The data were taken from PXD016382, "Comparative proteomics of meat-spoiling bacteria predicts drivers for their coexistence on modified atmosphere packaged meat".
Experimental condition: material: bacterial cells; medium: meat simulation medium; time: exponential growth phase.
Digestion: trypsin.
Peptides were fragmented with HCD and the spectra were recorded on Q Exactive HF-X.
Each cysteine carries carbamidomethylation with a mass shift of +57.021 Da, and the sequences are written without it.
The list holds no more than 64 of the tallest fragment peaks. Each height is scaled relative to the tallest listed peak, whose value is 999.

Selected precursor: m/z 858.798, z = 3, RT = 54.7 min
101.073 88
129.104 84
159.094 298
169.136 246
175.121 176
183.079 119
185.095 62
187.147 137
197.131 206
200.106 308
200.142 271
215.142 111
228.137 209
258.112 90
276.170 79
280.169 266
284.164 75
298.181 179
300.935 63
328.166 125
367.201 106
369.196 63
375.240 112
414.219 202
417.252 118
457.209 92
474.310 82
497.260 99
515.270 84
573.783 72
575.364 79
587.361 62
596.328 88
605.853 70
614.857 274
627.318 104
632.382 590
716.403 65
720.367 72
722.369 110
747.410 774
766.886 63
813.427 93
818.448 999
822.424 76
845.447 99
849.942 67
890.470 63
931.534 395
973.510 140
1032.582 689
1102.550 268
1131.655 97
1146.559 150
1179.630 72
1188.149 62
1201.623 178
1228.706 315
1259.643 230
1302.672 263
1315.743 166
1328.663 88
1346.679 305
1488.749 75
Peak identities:
y1 175.121
y2 276.170
y3 375.240
y4 474.310
y5 575.364
y6 632.382
y7 747.410
y8 818.448
y9 931.534
y10 1032.582
y11 1131.655
y12 1228.706
y12^2+ 614.857
y13 1315.743
y22^2+ 1188.149
b2 200.106
b3 328.166
b4 457.209
b6 627.318
b10 1146.559
b10^2+ 573.783
b11 1259.643
b12 1346.679
b13^2+ 722.369
b15^2+ 822.424
y12-H2O^2+ 605.853
y22-NH3^2+ 1179.630
b2-NH3 183.079
b12-H2O 1328.663
b15-H2O^2+ 813.427
int PV-CO 169.136
int SP 185.095
int TL-CO 187.147
int PV 197.131
int TL 215.142
int QE 258.112
int ISP-H2O 280.169
int SPV 284.164
int ISP 298.181
imm Q 101.073
Best hit: AQQEGLFDKEISPVTLADGTVVTR [very strong, 99%]
Chemical formula: C112H184N30O39 | Matched intensity: 73% | Backbone bonds with an ion: 18 of 23 | Measured neutral mass: 2573.372 Da
Looks chimeric with: NLWTVEQEEAVIER (2+), giving b2 228.137, b3 414.219, y3 417.252, b4 515.270, y5 587.361, y6 716.403, y7 845.447, y8 973.510, y9 1102.550, y10 1201.623, y11 1302.672, y12 1488.749